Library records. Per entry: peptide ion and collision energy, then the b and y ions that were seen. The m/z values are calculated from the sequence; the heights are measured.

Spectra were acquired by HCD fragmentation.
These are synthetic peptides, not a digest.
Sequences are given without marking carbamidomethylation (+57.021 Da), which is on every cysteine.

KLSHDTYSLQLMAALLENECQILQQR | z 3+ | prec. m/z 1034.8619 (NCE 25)
175.119 169 y1
303.178 404 y2
431.236 752 y3
466.277 15 b4
473.250 9 y7(2+)
523.269 9 b9(2+)
537.772 6 y8(2+)
544.320 619 y4
581.304 30 b5
587.299 182 b10(2+)
594.793 19 y9(2+)
643.841 292 b11(2+)
657.404 188 y5
659.314 17 y10(2+)
682.352 14 b6
709.361 232 b12(2+)
715.856 47 y11(2+)
744.879 558 b13(2+)
772.398 58 y12(2+)
780.398 999 b14(2+)
785.463 135 y6
807.917 15 y13(2+)
836.940 583 b15(2+)
845.415 52 b7
893.482 303 b16(2+)
932.447 29 b8
945.493 260 y7
958.003 143 b17(2+)
1015.025 38 b18(2+)
1029.527 101 y17(2+)
1045.531 54 b9
1074.536 128 y8
1079.546 96 b19(2+)
1159.561 45 b20(2+)
1173.590 83 b10
1188.579 306 y9
1223.591 78 b21(2+)
1280.133 158 b22(2+)
1286.674 65 b11
1317.622 383 y10
1336.675 125 b23(2+)
1400.704 70 b24(2+)
1417.714 63 b12
1430.706 233 y11
1464.733 29 b25(2+)
1488.752 48 b13
1543.790 70 y12
1559.789 61 b14
1614.827 37 y13
1672.873 51 b15
1685.864 29 y14
1785.957 19 b16
1914.999 9 b17

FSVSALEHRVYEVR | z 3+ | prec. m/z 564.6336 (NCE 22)
235.108 237 b2
274.187 117 y2
421.208 43 b4
479.764 65 y7(2+)
544.286 70 y8(2+)
563.804 17 b10(2+)
566.293 17 y4
600.828 169 y9(2+)
636.346 233 y10(2+)
679.862 999 y11(2+)
709.857 138 b12(2+)
729.397 787 y12(2+)
772.913 419 y13(2+)

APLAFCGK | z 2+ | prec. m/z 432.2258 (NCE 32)
147.113 471 y1
169.097 473 b2
204.134 171 y2
282.181 151 b3
364.165 429 y3
396.707 695 y7(2+)
511.233 454 y4
582.270 999 y5
695.354 873 y6
792.407 177 y7

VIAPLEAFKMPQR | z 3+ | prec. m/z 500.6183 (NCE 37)
175.119 999 y1
213.160 597 b2
284.197 99 b3
400.230 628 y3
403.721 57 y6(2+)
503.761 186 y8(2+)
531.271 582 y4
560.303 168 y9(2+)
608.829 442 y10(2+)
644.348 148 y11(2+)
659.366 616 y5
806.434 572 y6
877.471 725 y7
1006.514 702 y8
1119.598 445 y9
1216.651 64 y10

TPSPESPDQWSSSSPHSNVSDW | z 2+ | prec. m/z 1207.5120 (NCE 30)
199.108 746 b2
205.097 87 y1
286.140 419 b3
320.124 72 y2
407.156 81 y3
506.225 62 y4
512.235 462 b5
599.267 529 b6
620.267 35 y5
707.299 79 y6
738.313 88 y13(2+)
811.347 297 b8
844.358 212 y7
854.366 106 b16(2+)
897.882 60 b17(2+)
908.382 89 y16(2+)
939.405 165 b9
941.411 999 y8
951.898 63 y17(2+)
954.903 233 b18(2+)
1004.438 226 b19(2+)
1028.443 219 y9
1047.954 127 b20(2+)
1064.946 535 y19(2+)
1105.467 225 b21(2+)
1108.462 176 y20(2+)
1115.475 206 y10
1125.485 110 b10
1156.988 101 y21(2+)
1202.507 251 y11
1212.517 61 b11
1289.539 408 y12
1299.549 30 b12
1386.581 39 b13
1473.613 93 b14
1475.619 190 y13
1603.677 59 y14
1707.724 37 b16
1815.757 154 y16
1902.789 41 y17

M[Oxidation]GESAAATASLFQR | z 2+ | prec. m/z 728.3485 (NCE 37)
175.119 328 y1
205.064 725 b2
303.178 115 y2
334.107 544 b3
421.139 72 b4
450.246 169 y3
492.176 40 b5
563.213 27 b6
563.330 112 y4
634.250 9 b7
650.362 280 y5
721.399 383 y6
822.447 691 y7
893.484 923 y8
964.521 999 y9
1035.558 473 y10
1122.590 803 y11
1251.633 102 y12
1308.654 103 y13